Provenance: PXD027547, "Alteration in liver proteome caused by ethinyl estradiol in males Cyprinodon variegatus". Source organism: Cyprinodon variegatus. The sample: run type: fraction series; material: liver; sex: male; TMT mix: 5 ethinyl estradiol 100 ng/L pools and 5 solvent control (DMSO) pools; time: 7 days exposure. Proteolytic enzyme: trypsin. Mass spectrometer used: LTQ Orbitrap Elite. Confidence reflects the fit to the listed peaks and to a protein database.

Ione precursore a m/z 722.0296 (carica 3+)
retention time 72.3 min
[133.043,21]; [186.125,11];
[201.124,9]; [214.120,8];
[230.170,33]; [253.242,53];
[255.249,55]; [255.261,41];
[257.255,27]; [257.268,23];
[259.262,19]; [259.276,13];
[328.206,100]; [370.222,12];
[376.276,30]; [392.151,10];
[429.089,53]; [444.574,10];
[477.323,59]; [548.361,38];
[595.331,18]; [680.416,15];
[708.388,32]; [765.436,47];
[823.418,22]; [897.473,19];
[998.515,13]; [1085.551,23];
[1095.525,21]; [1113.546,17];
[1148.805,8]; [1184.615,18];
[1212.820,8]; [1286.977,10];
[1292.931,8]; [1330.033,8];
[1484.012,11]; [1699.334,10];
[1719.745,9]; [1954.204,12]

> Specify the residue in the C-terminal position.
K = lysine.

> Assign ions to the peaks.
133.043 C(cam) immonium; 186.125 a2; 214.120 b2; 230.170 cleaved tag; 370.222 b3; 376.276 y1; 477.323 y2; 548.361 y3; 595.331 b5; 708.388 y4; 765.436 b7; 823.418 y5; 1085.551 a10; 1113.546 b10

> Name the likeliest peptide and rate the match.
NVRPQLGC(cam)TSVEDC(cam)ATK(tmt)
Estimated confidence: secure, 99%